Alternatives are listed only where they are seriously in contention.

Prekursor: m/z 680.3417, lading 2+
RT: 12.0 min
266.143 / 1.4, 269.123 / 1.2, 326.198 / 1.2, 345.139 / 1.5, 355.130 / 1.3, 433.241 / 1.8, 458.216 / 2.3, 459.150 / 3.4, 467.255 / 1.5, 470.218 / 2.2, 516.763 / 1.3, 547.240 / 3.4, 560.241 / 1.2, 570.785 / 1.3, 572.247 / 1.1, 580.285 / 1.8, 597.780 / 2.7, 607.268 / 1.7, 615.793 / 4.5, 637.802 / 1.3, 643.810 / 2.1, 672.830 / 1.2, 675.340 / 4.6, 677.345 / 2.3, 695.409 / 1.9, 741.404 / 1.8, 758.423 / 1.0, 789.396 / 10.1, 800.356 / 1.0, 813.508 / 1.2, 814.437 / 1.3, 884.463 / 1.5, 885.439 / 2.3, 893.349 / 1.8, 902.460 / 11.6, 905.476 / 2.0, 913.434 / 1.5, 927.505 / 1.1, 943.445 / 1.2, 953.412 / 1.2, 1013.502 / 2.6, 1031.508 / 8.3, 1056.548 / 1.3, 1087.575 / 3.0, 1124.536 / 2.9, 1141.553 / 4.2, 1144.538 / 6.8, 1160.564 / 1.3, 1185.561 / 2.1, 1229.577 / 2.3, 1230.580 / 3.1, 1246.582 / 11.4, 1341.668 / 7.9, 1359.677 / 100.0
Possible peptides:
- LSQEINKNEER - 99%
Mods: none | Formula: C55H94N18O22 | Theoretical neutral mass: 1358.6790 Da | Mass error: -7.5 ppm | Bond coverage: 10 of 10 | From protein: Lymphocyte cytosolic protein 2 (LCP2, Q13094) | Location: 68-78 | Species: Homo sapiens | Measured neutral mass: 1358.669 Da
Assigned peaks:
* 345.139 = int(SQE)
* 458.216 = b4
* 547.240 = y4
* 580.285 = y9^2+
* 675.340 = y5
* 789.396 = y6
* 884.463 = y7-H2O
* 885.439 = y7-NH3
* 902.460 = y7
* 927.505 = b8
* 1013.502 = y8-H2O
* 1031.508 = y8
* 1056.548 = b9
* 1141.553 = y9-H2O
* 1185.561 = b10
* 1229.577 = y10-NH3
* 1230.580 = y10-NH3 13C
* 1246.582 = y10
* 1359.677 = parent

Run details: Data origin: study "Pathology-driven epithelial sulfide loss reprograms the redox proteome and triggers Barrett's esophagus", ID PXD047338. Sample from Homo sapiens. The study examines protein persulfidation and total proteome changes in esophageal epithelium across healthy squamous, reflux-exposed (GERD) and metaplastic (Barrett's esophagus) tissue from patients. Experimental models altering hydrogen sulfide levels are also used. Recorded for this sample: material: esophageal biopsy. Protease: trypsin. Mass spectrometer used: timsTOF Pro 2.